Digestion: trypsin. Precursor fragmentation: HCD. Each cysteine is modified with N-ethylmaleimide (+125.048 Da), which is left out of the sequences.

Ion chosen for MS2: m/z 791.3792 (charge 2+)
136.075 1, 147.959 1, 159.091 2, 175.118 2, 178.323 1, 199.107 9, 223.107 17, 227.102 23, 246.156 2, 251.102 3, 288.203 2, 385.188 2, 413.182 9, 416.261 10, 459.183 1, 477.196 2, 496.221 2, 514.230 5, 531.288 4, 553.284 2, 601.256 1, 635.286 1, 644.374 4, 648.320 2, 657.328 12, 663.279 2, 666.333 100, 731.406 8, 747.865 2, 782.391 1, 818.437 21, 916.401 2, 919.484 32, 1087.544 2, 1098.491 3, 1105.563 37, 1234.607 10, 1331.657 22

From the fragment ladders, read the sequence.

Charge 2+ and m/z 791.3792 put the neutral mass of the precursor at 1580.744 Da.

Take water plus a proton (19.018) as the start and read the y series from the C-terminus:
y1 175.118: +156.100 = R
y2 246.156: +71.038 = A
y4 416.261: +170.105 = a gap that fits A + V, or G + L/I (order open)
y5 531.288: +115.027 = D
y6 644.374: +113.086 = L/I
y7 731.406: +87.032 = S
y8 818.437: +87.031 = S
y9 919.484: +101.047 = T
y10 1105.563: +186.079 = W
y11 1234.607: +129.044 = E
y12 1331.657: +97.050 = P
The gap from the last y ion to the whole peptide (MH+) is 250.09, which corresponds to a gap that fits S + Y (order open)

b series, read from the N-terminus, beginning at a proton (1.007):
b2 251.102: +250.095 = a gap that fits S + Y (order open)
b4 477.196: +226.094 = a gap that fits E + P (order open)
b5 663.279: +186.083 = W

Putting the steps together: <gap 250.095>PEWTSSLD<gap 170.105>AR. This is not a full sequence. Any L could be I.

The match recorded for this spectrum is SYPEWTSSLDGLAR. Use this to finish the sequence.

250.095: SY, 250.095 by calculation
170.105: GL, 170.106 by calculation
Calculated mass 1580.747 Da; observed 1580.744 Da.

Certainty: 0.99
Annotation: y12++ at 666.333, y10 at 1105.563, y9 at 919.484, PE internal at 227.102, y12 at 1331.657, y8 at 818.437, a2 at 223.107, y12-H2O++ at 657.328, y4 at 416.261, y11 at 1234.607, PEW internal at 413.182, PE-CO internal at 199.107, y7 at 731.406, PEWT internal at 514.230, y5 at 531.288, y6 at 644.374, b2 at 251.102, y1 at 175.118, W immonium at 159.091, y10-H2O at 1087.544, y10++ at 553.284, b4 at 477.196, y13++ at 747.865, b5 at 663.279, y2 at 246.156, Y immonium at 136.075, a5 at 635.286, b4-H2O at 459.183